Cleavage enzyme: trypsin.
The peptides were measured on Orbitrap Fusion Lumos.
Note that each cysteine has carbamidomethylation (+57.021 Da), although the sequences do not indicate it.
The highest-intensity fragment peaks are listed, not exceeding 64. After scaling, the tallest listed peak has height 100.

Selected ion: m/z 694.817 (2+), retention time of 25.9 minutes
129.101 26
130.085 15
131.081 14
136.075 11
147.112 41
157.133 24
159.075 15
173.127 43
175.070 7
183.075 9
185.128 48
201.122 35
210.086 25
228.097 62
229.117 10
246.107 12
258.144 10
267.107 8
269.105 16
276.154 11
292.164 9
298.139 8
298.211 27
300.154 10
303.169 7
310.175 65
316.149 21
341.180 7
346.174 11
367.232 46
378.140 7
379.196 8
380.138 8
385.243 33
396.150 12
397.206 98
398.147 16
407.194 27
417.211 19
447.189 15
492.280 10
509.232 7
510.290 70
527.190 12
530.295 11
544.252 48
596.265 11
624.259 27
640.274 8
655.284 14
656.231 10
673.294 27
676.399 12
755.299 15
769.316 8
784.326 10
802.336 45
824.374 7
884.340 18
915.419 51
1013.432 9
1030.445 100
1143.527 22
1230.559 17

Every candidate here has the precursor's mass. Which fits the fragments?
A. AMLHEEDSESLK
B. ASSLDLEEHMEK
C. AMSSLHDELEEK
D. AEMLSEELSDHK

Answer: B (ASSLDLEEHMEK).

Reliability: 99%
Explained peaks: 1030.445 [y8+]; 228.097 [b3-H2O+]; 915.419 [y7+]; 544.252 [y4+]; 802.336 [y6+]; 147.112 [y1+]; 673.294 [y5+]; 407.194 [y3+]; 129.101 [y1-H2O+]; 1143.527 [y9+]; 316.149 [SLD internal]; 1230.559 [y10+]; 398.147 [EHM internal]; 159.075 [b2+]; 130.085 [y1-NH3+]; 131.081 [a2+]; 655.284 [y5-H2O+]; 246.107 [b3+]; 527.190 [EEHM internal]; 396.150 [EEH internal]; 276.154 [y2+]; 258.144 [y2-H2O+]; 784.326 [y6-H2O+]; 380.138 [EHM-H2O internal]; 298.139 [SLD-H2O internal]; 378.140 [EEH-H2O internal]; 509.232 [LEEH internal]; 341.180 [b4-H2O+]